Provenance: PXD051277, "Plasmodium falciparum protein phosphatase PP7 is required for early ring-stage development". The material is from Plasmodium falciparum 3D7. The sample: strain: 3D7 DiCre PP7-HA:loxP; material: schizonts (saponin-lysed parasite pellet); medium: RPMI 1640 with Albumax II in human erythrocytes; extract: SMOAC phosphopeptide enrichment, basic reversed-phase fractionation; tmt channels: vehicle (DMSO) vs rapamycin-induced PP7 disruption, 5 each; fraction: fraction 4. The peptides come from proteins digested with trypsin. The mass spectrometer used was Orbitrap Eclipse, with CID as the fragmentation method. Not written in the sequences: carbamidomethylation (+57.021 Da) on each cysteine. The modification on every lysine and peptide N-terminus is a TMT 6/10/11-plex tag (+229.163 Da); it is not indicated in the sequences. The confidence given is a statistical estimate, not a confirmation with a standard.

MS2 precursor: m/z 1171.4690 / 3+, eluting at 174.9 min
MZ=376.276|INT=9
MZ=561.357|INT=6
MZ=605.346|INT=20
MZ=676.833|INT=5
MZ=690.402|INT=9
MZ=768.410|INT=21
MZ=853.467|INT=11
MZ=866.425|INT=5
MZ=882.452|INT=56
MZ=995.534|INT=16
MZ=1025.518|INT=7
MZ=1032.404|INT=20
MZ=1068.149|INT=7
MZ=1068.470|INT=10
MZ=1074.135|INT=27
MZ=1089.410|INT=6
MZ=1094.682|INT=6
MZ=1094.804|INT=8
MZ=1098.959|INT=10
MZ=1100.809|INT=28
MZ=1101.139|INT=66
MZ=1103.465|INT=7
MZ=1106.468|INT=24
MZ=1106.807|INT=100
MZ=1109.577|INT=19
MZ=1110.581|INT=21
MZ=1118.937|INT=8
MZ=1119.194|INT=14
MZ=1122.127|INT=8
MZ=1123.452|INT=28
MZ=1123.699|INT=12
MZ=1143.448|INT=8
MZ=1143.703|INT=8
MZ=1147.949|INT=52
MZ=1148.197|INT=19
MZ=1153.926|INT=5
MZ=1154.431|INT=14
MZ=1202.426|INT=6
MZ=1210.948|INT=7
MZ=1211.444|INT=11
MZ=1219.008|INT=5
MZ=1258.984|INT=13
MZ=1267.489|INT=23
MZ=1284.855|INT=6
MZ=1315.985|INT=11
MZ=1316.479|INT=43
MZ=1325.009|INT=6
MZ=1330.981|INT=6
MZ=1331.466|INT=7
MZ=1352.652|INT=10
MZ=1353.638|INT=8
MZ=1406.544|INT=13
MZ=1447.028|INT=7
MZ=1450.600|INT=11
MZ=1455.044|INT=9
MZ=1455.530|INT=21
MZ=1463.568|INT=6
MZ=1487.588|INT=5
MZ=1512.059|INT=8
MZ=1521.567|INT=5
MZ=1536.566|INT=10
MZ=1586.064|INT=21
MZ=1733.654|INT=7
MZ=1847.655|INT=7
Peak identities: 376.276 y1 +K | 605.346 y3 +ND | 768.410 y4 +Y | 882.452 y5 +N | 995.534 y6 +I | 1109.577 y7 +N | 1352.652 y9 +NE | 676.833 y9++ | 561.357 b3 +AFL | 690.402 b4 +E | 853.467 b5 +Y | 1025.518 b7 +GD | 1450.600 b10 +DT[Phospho]E | 1110.581 y7 isotope
Proposed sequence: AFLEYGDDT[Phospho]ES[Phospho]DNS[Phospho]FNENINYNDK
ID confidence: 95%
Modified residues: phosphorylation on T9, phosphorylation on S11 and phosphorylation on S14
Molecular formula: C136[13C]8H211N32[15N]2O62P3
Calculated mass: 3511.3825 Da
Intensity explained: 22%
Backbone bonds with an ion: 12 of 23
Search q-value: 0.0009
Protein: Uncharacterized protein (PF3D7_1354900, Q8IDF2)
Location: 127-150
Precursor neutral mass: 3511.385 Da
Stretches of unproven order: A1-L3, G6-D7, D8-E10, S11-F15, N16-E17, N22-D23